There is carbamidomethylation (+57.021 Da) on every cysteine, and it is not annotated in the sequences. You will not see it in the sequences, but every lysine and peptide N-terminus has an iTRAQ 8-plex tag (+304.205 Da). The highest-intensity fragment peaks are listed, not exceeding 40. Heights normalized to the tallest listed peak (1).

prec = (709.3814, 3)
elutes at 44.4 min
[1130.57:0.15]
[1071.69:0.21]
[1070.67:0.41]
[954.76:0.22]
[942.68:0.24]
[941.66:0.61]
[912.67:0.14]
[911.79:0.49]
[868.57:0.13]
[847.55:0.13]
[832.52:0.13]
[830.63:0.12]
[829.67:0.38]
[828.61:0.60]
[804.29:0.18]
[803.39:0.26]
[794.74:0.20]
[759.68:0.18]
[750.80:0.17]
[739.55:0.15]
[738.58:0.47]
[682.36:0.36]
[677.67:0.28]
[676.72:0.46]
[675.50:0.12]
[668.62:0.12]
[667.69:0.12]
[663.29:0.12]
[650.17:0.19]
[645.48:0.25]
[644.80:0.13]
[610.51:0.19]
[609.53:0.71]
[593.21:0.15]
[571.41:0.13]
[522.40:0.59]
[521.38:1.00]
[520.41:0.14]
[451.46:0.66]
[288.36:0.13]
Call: TDPPIIEGNM[+15.9949]ESAK (near certain, 99%)
Mods: oxidation on M10
Mass error: +1.8 ppm
Matched intensity: 57%
Bonds covered: 7 of 13
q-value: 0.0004
Source protein: Contactin-1 (Cntn1, Q63198)
Precursor neutral mass: 2125.122 Da
Order not shown by the fragments: T1-D2, P3-I5, G8-M10, S12-A13
Fragment matches: 451.46 is y1; 521.38 is b2; 593.21 is y8++; 609.53 is y3; 610.51 is y3 M+1; 650.17 is y9++; 738.58 is y4; 739.55 is y4 M+1; 759.68 is b11++; 803.39 is y12++ or b12++; 828.61 is b5; 829.67 is b5 M+1; 868.57 is y5-NH3; 941.66 is b6; 942.68 is b6 M+1; 1070.67 is b7; 1071.69 is b7 M+1

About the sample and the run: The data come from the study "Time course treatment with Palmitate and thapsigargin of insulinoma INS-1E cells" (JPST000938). Taxonomy: Rattus rattus. The sample: material: INS-1E insulinoma cells; strain: INS-1E. Digestion protease: trypsin. These are CID spectra acquired on LTQ Orbitrap Velos. Fragment masses are of low resolution, good to about 0.5 m/z.